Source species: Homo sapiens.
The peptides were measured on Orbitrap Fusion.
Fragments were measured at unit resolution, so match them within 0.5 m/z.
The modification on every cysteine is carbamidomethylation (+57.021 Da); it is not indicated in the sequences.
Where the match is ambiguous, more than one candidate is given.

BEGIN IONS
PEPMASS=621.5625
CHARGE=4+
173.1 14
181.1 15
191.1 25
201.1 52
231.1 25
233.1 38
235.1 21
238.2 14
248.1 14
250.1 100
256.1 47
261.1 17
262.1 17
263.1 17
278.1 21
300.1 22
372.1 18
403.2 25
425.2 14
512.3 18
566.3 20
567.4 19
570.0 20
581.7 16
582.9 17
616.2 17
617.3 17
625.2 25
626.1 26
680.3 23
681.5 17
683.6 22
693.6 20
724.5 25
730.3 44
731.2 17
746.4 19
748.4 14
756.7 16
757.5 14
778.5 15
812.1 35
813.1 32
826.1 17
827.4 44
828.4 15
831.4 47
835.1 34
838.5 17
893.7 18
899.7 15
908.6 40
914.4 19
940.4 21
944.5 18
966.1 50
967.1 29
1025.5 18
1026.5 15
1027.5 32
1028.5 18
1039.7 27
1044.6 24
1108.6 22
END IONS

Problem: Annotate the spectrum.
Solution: 250.1 (a2+); 966.1 (y15++); 256.1 (y2+); 827.4 (y6+); 908.6 (y14++); 835.1 (y13++); 1027.5 (y8+); 1039.7 (y16++); 403.2 (y3+); 680.3 (y5+); 278.1 (b2+); 940.4 (y7+); 566.3 (y4+); 1028.5 (y8+ isotope); 261.1 (b2-NH3+); 582.9 (y9++); 828.4 (y6+ isotope); 778.5 (y12++); 238.2 (y2-H2O+)

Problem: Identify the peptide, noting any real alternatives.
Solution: {"NYQFDFLR(+10)PQHSLFNYFTK(+8)": "confident, 99%"}

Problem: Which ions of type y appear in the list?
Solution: y2, y3, y4, y5, y6, y7, y8, y9, y12, y13, y14, y15 and y16.